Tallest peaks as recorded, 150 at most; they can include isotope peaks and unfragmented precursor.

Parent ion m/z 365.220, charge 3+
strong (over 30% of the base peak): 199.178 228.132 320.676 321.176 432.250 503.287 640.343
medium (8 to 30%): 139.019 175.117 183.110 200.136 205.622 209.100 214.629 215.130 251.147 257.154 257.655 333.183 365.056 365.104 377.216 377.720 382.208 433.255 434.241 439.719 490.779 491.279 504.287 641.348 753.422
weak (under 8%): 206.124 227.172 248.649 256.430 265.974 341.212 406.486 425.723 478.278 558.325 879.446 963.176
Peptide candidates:
  LLNLHAVASR, 99%
Monoisotopic mass: 1092.6404 Da
Intensity explained: 77%
Cleavages seen: 8 of 9
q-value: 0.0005
Order not fixed by the main ion series: A8-S9
Interpreted peaks: 175.117 y1, 199.178 a2, 200.136 internal LN-CO, 209.100 internal HA, 227.172 b2, 228.132 internal LN, 251.147 internal LH, 320.676 y6^2+, 321.176 y6^2+ M+1, 333.183 y3, 341.212 b3, 377.216 y7^2+, 377.720 y7^2+ M+1, 425.723 y8-NH3^2+, 432.250 y4, 433.255 y4 M+1, 434.241 y8^2+, 490.779 y9^2+, 491.279 y9^2+ M+1, 503.287 y5, 504.287 y5 M+1, 640.343 y6, 641.348 y6 M+1, 753.422 y7

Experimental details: Conditions of this sample: organism: Nicotiana benthamiana. The protease used was trypsin. Instrument = Orbitrap Exploris 480; fragmentation = HCD.